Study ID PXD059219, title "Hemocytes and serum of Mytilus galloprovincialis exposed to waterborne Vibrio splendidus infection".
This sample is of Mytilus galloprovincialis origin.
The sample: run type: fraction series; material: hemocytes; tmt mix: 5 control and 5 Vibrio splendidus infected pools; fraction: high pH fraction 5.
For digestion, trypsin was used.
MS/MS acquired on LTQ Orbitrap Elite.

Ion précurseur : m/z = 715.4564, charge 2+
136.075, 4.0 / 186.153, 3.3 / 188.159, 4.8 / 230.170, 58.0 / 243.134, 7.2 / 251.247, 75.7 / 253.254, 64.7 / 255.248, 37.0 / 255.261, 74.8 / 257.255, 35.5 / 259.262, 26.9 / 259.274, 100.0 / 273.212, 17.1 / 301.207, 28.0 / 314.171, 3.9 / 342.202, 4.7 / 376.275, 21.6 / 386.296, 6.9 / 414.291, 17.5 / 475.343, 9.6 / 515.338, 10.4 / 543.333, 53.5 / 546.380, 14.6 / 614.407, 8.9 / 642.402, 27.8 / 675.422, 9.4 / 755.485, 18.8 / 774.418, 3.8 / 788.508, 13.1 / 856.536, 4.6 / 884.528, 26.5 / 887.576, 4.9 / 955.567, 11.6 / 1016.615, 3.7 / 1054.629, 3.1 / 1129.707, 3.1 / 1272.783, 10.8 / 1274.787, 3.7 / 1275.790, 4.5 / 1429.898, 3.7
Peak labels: 230.170 cleaved tag; 273.212 a1+; 301.207 b1+; 314.171 int LEA; 342.202 int LEV; 376.275 y1+; 386.296 a2+; 414.291 b2+; 475.343 y2+; 515.338 a3+; 543.333 b3+; 546.380 y3+; 614.407 a4+; 642.402 b4+; 675.422 y4+; 755.485 b5+; 788.508 y5+; 856.536 a6+; 884.528 b6+; 887.576 y6+; 955.567 b7+; 1016.615 y7+; 1054.629 b8+; 1129.707 y8+; 1429.898 precursor+
Interpretation: (+229.16)-ALEVLEAVK(+229.16) (high)
Monoisotopic mass: 1428.8958 Da | Cleavages seen: 8 of 8 | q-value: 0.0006 | Taxon: Mytilus galloprovincialis | Measured neutral mass: 1428.898 Da